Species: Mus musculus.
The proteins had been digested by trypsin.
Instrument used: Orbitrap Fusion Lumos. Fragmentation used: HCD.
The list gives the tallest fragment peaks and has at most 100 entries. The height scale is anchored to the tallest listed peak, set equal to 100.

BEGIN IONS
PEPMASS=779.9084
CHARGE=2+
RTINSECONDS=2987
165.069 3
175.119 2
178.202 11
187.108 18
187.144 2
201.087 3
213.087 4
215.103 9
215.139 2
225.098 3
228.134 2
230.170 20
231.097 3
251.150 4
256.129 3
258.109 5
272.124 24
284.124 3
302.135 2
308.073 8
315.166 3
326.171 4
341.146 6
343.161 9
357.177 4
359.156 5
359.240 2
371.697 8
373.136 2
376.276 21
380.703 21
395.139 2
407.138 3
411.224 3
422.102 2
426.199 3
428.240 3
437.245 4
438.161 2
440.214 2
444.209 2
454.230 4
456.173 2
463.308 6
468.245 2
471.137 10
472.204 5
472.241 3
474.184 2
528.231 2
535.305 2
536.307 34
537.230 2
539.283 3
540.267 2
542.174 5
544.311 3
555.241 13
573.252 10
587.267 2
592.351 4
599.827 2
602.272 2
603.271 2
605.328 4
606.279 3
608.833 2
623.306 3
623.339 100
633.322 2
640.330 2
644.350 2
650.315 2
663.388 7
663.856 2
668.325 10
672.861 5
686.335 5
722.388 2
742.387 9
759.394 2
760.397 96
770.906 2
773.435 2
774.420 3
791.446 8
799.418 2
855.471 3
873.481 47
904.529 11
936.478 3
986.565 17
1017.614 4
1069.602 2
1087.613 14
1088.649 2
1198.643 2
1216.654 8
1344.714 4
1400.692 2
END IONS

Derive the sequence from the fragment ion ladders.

The precursor m/z of 779.9084 at charge 2+ translates to a neutral mass of 1557.802 Da.

We read the y series from the C-terminus, starting from water plus a proton (19.018):
y1 376.276: +357.258 = K(+229.16)
y2 536.307: +160.031 = C(+57.02)
y3 623.339: +87.032 = S
y4 760.397: +137.058 = H
y5 873.481: +113.084 = L/I
y6 986.565: +113.084 = L/I
y7 1087.613: +101.048 = T
y8 1216.654: +129.041 = E
y? 1344.714: +128.060 = possibly Q, or A + G
Mass difference, last y ion to MH+: 214.10 = possibly D + V

b series | from N-terminus | start H+ (1.007):
b2 215.103: +214.096 = possibly D + V
b3 272.124: +57.021 = G
b4 343.161: +71.037 = A
b5 472.204: +129.043 = E
b6 573.252: +101.048 = T
b7 686.335: +113.083 = L/I
b8 799.418: +113.083 = L/I
b9 936.478: +137.060 = H
Spacing between the final b ion and MH+ minus water: 604.32 = an unread stretch

Putting the steps together: [214.096 Da]GAETLLHSC[Carbamidomethyl]K[TMT6plex]. This is not a full sequence. Mass does not tell L from I, so L stands for either.

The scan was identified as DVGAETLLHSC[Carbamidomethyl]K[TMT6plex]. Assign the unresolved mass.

The gap of 214.096 is DV, calculated 214.095.
Whole peptide: calculated 1557.802 Da, measured 1557.802.

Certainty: 0.99
Fragment annotation: 187.108 -> a2+ | 187.144 -> int TL-CO | 201.087 -> int AE | 213.087 -> int ET-H2O | 215.103 -> b2+ | 215.139 -> int TL | 225.098 -> int HS | 228.134 -> int VGA | 230.170 -> cleaved tag | 231.097 -> int ET | 251.150 -> int LH | 258.109 -> int GAE | 272.124 -> b3+ | 284.124 -> int AET-H2O | 302.135 -> int AET | 315.166 -> a4+ | 343.161 -> b4+ | 357.177 -> int VGAE | 359.156 -> int GAET | 376.276 -> y1+ | 444.209 -> a5+ | 472.204 -> b5+ | 535.305 -> y7-H2O++ | 536.307 -> y2+ | 544.311 -> y7++ | 555.241 -> b6-H2O+ | 573.252 -> b6+ | 599.827 -> y8-H2O++ | 605.328 -> y3-H2O+ | 608.833 -> y8++ | 623.339 -> y3+ | 644.350 -> y9++ | 663.856 -> y10-H2O++ | 668.325 -> b7-H2O+ | 672.861 -> y10++ | 686.335 -> b7+ | 722.388 -> y11++ | 742.387 -> y4-H2O+ | 760.397 -> y4+ | 770.906 -> parent-H2O++ | 799.418 -> b8+ | 855.471 -> y5-H2O+ | 873.481 -> y5+ | 936.478 -> b9+ | 986.565 -> y6+ | 1069.602 -> y7-H2O+ | 1087.613 -> y7+ | 1198.643 -> y8-H2O+ | 1216.654 -> y8+ | 1344.714 -> y10+